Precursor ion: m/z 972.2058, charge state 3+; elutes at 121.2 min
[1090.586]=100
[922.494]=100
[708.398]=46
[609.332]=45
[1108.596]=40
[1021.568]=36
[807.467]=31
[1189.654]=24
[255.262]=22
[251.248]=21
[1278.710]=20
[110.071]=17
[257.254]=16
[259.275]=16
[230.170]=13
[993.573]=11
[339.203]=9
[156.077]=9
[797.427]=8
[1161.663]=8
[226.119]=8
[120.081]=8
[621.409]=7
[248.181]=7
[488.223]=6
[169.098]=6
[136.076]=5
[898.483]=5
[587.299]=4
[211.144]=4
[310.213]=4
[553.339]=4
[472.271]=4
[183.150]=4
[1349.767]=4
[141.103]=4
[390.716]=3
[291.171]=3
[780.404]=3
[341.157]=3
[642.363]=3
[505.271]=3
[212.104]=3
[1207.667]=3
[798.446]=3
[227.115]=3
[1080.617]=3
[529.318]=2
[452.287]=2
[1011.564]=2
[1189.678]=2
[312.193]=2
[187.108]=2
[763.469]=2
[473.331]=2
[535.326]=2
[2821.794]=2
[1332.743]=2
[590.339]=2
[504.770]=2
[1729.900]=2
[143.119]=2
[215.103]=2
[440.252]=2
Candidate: (tmt)-QNHVVDVSVAVSTPAGLITPIVFNAH (prob. 99%)
Modifications: a TMT 6/10/11-plex tag on the N-terminus | Elemental formula: C129[13C]4H213N34[15N]O38 | Calculated monoisotopic mass: 2913.5915 Da | Organism: Mus musculus | Measured neutral mass: 2913.596 Da | Specificity: one end was not made by the enzyme | Residues the ladder does not order: Q1-N2, V11-T13, P14-L17, P20-I21
Interpreted peaks:
imm H 110.07
imm F 120.08
int PA-28 141.10
y_1 156.08
int PA 169.10
int PI-28 183.15
int VS 187.11
int PI 211.14
int VD 215.10
int PAG 226.12
y_2 227.12
whole tag 230.17
int PIV 310.21
int ITP 312.19
int PAGL 339.20
y_3 341.16
int PAGLI 452.29
b_2 472.27
y_4 488.22
int PAGLIT 553.34
y_5 587.30
b_3 609.33
int PIVFNA 642.36
b_4 708.40
y_7-17 780.40
y_7 797.43
b_5 807.47
y_8 898.48
b_6 922.49
a_7 993.57
y_9 1011.56
b_7 1021.57
b_8-18 1090.59
b_8 1108.60
b_9-18 1189.65
b_9 1207.67
b_10 1278.71
y_13-17 1332.74
y_13 1349.77

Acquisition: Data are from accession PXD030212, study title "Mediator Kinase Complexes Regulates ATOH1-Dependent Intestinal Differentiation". The sample was taken from Mus musculus. The study asks how the Mediator kinases CDK8 and CDK19 control intestinal secretory cell differentiation. Mouse small intestinal organoids lacking both kinases were compared with wild-type organoids by phospho-proteomics, and Mediator and SWI/SNF interactors were identified by immunoprecipitation (MED1, MED12, ARID1A, IgG controls). The one deposited run is a TMT-multiplexed mix of conditions. Protease: trypsin. Which instrument? Orbitrap Exploris 480.